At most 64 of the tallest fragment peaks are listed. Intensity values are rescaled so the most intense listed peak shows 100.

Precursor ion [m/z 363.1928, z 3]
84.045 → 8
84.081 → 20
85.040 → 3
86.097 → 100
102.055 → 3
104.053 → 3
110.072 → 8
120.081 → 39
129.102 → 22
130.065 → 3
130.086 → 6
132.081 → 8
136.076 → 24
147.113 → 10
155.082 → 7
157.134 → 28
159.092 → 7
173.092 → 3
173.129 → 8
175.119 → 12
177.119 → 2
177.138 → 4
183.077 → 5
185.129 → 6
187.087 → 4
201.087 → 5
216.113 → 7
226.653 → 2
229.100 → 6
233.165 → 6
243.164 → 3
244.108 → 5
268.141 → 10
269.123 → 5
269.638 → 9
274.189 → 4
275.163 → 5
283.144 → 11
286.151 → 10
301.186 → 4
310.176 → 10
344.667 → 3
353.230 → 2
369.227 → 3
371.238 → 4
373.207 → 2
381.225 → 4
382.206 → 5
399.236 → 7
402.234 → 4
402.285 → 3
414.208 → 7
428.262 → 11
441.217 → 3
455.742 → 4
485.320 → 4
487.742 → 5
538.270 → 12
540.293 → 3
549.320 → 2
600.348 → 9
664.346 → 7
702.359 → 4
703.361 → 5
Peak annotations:
84.08 imm K-NH3
86.10 imm L/I
104.05 imm M
120.08 imm F
136.08 imm Y
175.12 y(1)
233.17 a(2)
243.16 y(4)-CH4SO 2+
274.19 y(2)
275.16 y(4) 2+
382.21 y(6)-CH4SO 2+
402.29 y(3)
414.21 y(6) 2+
455.74 y(7)-CH4SO 2+
485.32 y(4)-CH4SO
487.74 y(7) 2+
549.32 y(4)
600.35 y(5)-CH4SO
664.35 y(5)
Rank 1: IFYDM[Oxidation]KVR (confidence 99%)
Mods: oxidation on M5
Elemental formula: C50H78N12O13S
Calculated mass: 1086.5532 Da
Precursor mass error: +3.1 ppm
Cleavages seen: 7 of 7
Observed mass: 1086.557 Da

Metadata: The study covers Homo sapiens and Mus musculus. Conditions of this sample: strain: hiPSC-derived induced neurons; material: induced neurons; time: 3 weeks; extract: postsynaptic density fraction. Digestion was done with trypsin. MS instrument: Q Exactive | fragmentation: HCD.